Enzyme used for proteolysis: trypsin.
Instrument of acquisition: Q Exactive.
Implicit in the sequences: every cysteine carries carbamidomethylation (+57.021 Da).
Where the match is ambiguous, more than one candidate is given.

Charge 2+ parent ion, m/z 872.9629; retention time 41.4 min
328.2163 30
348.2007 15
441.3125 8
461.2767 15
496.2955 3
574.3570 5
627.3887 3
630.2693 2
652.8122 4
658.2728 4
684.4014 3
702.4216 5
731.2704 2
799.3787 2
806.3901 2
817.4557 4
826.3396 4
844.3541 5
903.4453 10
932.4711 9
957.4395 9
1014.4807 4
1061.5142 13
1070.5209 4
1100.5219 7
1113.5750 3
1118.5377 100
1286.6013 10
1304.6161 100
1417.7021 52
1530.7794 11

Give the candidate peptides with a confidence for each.
TLILWGEDDQIISNK
Probability: 0.99
Could also be: none found

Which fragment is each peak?
441.3125 b4, 461.2767 y4, 574.3570 y5, 627.3887 b5, 652.8122 y11++, 702.4216 y6, 932.4711 y8, 1061.5142 y9, 1100.5219 y10-H2O, 1118.5377 y10, 1286.6013 y11-H2O, 1304.6161 y11, 1417.7021 y12, 1530.7794 y13

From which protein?
F16A14.4 (Q9LMH4), residues 566 to 580; the same sequence is also encoded elsewhere (other genes: 2).

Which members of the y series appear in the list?
y4, y5, y6, y8, y9, y10, y11, y12 and y13.

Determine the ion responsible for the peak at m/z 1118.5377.
The signal at m/z 1118.5377 is annotated y10: the last 10 residues (GEDDQIISNK), charge 1+.

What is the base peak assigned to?
mz=1118.5377; ion=y10; description=the last 10 residues (GEDDQIISNK), charge 1+